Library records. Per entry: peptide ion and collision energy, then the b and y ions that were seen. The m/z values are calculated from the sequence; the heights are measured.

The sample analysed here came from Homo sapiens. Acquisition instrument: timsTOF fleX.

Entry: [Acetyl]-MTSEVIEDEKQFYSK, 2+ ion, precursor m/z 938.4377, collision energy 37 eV
362.138,64[b(3)] 672.335,11[y(5)] 703.333,100[b(6)] 929.473,87[y(7)] 1044.500,56[y(8)]
1204.540,29[b(10)] 1286.626,20[y(10)]

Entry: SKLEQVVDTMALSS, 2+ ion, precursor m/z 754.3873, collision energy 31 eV
216.134,6[b(2)] 306.166,100[y(3)] 377.203,55[y(4)] 458.261,37[b(4)] 508.244,16[y(5)]
586.320,35[b(5)] 609.291,60[y(6)] 685.388,69[b(6)] 724.318,89[y(7)] 784.456,78[b(7)]
823.387,58[y(8)] 899.483,54[b(8)] 922.455,34[y(9)] 1000.531,25[b(9)] 1050.514,43[y(10)]
1131.571,24[b(10)] 1179.556,35[y(11)] 1202.609,44[b(11)] 1292.640,6[y(12)] 1315.693,37[b(12)]
1402.725,35[b(13)]

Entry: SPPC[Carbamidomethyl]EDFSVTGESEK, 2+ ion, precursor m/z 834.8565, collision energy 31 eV
363.187,100[y(3)] 442.175,16[b(4)] 549.251,82[y(5)] 650.299,91[y(6)] 836.400,47[y(8)]
1120.462,62[b(10)] 1484.621,12[y(13)]

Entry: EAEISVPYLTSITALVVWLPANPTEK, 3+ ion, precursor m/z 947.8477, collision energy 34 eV
474.256,89[y(4)] 756.389,91[y(7)] 1055.552,100[y(9)] 1154.620,52[y(10)] 1253.689,100[y(11)]

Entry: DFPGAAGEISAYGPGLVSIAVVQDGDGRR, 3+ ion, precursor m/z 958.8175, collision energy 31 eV
263.103,43[b(2)] 360.155,58[b(3)] 488.214,23[b(5)] 559.251,24[b(6)] 616.273,28[b(7)]
745.315,27[b(8)] 819.950,100[y(16)^2] 848.460,32[y(17)^2] 858.399,49[b(9)] 929.992,46[y(18)^2]
945.431,33[b(10)] 965.511,36[y(19)^2] 1009.027,44[y(20)^2] 1065.569,39[y(21)^2] 1179.532,28[b(12)]
1194.119,33[y(24)^2] 1258.149,29[y(26)^2] 1306.675,15[y(27)^2]